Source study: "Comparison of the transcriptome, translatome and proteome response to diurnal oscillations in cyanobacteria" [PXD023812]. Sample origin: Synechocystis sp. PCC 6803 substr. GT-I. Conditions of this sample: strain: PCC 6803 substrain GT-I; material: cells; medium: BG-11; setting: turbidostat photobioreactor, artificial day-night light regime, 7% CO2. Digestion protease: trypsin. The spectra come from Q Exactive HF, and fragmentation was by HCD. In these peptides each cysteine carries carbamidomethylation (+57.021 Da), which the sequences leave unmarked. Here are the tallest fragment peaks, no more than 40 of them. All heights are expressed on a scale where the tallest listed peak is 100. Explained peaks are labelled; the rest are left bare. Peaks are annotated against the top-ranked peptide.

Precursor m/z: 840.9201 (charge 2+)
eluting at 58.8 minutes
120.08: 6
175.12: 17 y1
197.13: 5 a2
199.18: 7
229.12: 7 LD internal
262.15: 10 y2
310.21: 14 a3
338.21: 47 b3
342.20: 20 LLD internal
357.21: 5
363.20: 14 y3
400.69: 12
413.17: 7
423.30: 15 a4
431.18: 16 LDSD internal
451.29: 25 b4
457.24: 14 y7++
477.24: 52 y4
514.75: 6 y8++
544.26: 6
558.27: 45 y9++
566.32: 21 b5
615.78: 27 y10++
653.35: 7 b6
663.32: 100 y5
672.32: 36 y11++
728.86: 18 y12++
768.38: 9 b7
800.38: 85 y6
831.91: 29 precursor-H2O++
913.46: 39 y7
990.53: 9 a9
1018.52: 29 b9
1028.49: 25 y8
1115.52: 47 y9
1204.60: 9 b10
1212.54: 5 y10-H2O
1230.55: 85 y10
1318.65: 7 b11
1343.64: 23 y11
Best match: (pyro)-QLLLDSDLHWNTSR (99%)
PTMs: cyclisation to pyroglutamate on the N-terminus
Molecular formula: C74H113N21O24
Theoretical neutral mass: 1679.8267 Da
Error: -0.6 ppm
Bonds covered: 12 of 13
Protein match: Ssr1114 protein (ssr1114, P74580)
Location: 16-29
Residues whose order the peaks leave open: Q1-L2